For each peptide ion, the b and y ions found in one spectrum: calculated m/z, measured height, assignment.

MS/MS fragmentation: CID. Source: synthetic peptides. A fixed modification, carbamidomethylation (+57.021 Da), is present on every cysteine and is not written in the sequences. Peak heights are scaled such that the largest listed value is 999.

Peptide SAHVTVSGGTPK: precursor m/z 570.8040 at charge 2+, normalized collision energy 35
1053.5687=1 "y11"
994.4952=2 "b11"
982.5316=15 "y10"
897.4424=85 "b10"
845.4727=342 "y9"
796.3948=28 "b9"
746.4043=673 "y8"
739.3734=17 "b8"
682.3519=39 "b7"
645.3566=121 "y7"
595.3198=48 "b6"
546.2882=146 "y6"
527.2880=26 "y11^2"
497.7513=17 "b11^2"
496.2514=68 "b5"
491.7694=999 "y10^2"
459.2562=50 "y5"
449.2249=2 "b10^2"
423.2400=2 "y9^2"
402.2347=5 "y4"
395.2037=213 "b4"
370.1903=1 "b8^2"
345.2133=20 "y3"
341.6796=2 "b7^2"
323.1819=1 "y7^2"
296.1353=257 "b3"
244.1656=70 "y2"

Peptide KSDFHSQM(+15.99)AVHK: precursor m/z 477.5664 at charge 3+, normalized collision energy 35
1147.5200=17 "b10"
1100.5305=1 "y9"
1048.4517=1 "b9"
977.4146=1 "b8"
953.4622=2 "y8"
830.3792=1 "b7"
816.4033=44 "y7"
729.3712=18 "y6"
702.3206=11 "b6"
651.7984=999 "y11^2"
642.7932=720 "b11^2"
615.2885=79 "b5"
608.2824=107 "y10^2"
601.3126=54 "y5"
574.2637=56 "b10^2"
550.7689=374 "y9^2"
524.7295=23 "b9^2"
489.2109=10 "b8^2"
478.2296=1 "b4"
454.2773=44 "y4"
415.6932=32 "b7^2"
408.7053=126 "y7^2"
383.2401=20 "y3"
365.1892=15 "y6^2"
351.6639=26 "b6^2"
331.1612=135 "b3"
308.1479=36 "b5^2"
301.1600=6 "y5^2"
284.1717=30 "y2"
239.6185=1 "b4^2"
216.1343=23 "b2"
192.1237=1 "y3^2"
166.0842=1 "b3^2"
147.1128=31 "y1"

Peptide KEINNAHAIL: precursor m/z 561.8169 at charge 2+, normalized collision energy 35
994.5316=52 "y9"
991.5320=5 "b9"
878.4479=120 "b8"
865.4890=35 "y8"
807.4108=83 "b7"
752.4050=25 "y7"
670.3519=44 "b6"
638.3621=10 "y6"
599.3148=6 "b5"
524.3191=15 "y5"
496.2696=820 "b9^2"
485.2718=5 "b4"
453.2820=35 "y4"
439.7276=999 "b8^2"
433.2481=2 "y8^2"
404.2090=290 "b7^2"
376.7061=1 "y7^2"
371.2289=15 "b3"
335.6796=1 "b6^2"
316.2231=8 "y3"
300.1610=2 "b5^2"
258.1448=9 "b2"
245.1860=38 "y2"

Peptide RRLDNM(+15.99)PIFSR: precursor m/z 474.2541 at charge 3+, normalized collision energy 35
1108.5455=1 "y9"
1012.5356=1 "b8"
995.4615=1 "y8"
899.4516=1 "b7"
880.4346=121 "y7"
802.3988=2 "b6"
766.3916=12 "y6"
655.3634=11 "b5"
632.8270=35 "y10^2"
623.8217=29 "b10^2"
619.3562=233 "y5"
580.3057=65 "b9^2"
541.3205=16 "b4"
522.3035=29 "y4"
506.7715=40 "b8^2"
498.2344=9 "y8^2"
450.2294=11 "b7^2"
440.7209=8 "y7^2"
426.2935=12 "b3"
409.2194=105 "y3"
401.7031=110 "b6^2"
328.1854=127 "b5^2"
313.2095=15 "b2"
310.1818=49 "y5^2"
271.1639=999 "b4^2"
262.1510=51 "y2"
213.6504=15 "b3^2"
175.1190=39 "y1"
157.1084=22 "b2^2"

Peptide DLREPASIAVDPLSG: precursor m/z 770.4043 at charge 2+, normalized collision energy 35
1377.7373=13 "b13"
1311.6903=4 "y13"
1264.6532=5 "b12"
1167.6005=665 "b11"
1155.5892=51 "y12"
1052.5735=999 "b10"
1026.5466=64 "y11"
953.5051=175 "b9"
929.4938=2 "y10"
882.4680=524 "b8"
858.4567=58 "y9"
771.4247=1 "y8"
732.8883=581 "b14^2"
712.8908=17 "y14^2"
689.3723=343 "b13^2"
682.3519=85 "b6"
658.3406=363 "y7"
656.3488=37 "y13^2"
632.8303=106 "b12^2"
611.3148=8 "b5"
587.3035=75 "y6"
584.3038=51 "b11^2"
526.7904=15 "b10^2"
514.2620=59 "b4"
488.2351=438 "y5"
477.2562=11 "b9^2"
441.7376=7 "b8^2"
385.2194=59 "b3"
385.1956=59 "b7^2"
373.2082=309 "y4"
276.1554=10 "y3"
229.1183=1 "b2"

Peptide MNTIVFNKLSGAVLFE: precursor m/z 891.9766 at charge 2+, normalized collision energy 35
1635.8927=5 "b15"
1537.8624=16 "y14"
1488.8243=391 "b14"
1436.8148=26 "y13"
1375.7402=939 "b13"
1323.7307=294 "y12"
1276.6719=513 "b12"
1224.6624=433 "y11"
1205.6348=116 "b11"
1148.6133=472 "b10"
1077.5939=291 "y10"
1061.5812=414 "b9"
963.5510=116 "y9"
948.4971=122 "b8"
835.4560=143 "y8"
826.4564=24 "y15^2"
820.4022=86 "b7"
818.4500=999 "b15^2"
769.4349=181 "y14^2"
744.9158=914 "b14^2"
722.3719=295 "y7"
706.3593=119 "b6"
688.3738=820 "b13^2"
662.3690=24 "y12^2"
638.8395=284 "b12^2"
635.3399=173 "y6"
603.3210=12 "b11^2"
578.3184=44 "y5"
559.2908=170 "b5"
539.3006=3 "y10^2"
531.2943=47 "b9^2"
507.2813=244 "y4"
482.2791=5 "y9^2"
460.2224=97 "b4"
408.2129=339 "y3"
347.1384=53 "b3"
295.1288=279 "y2"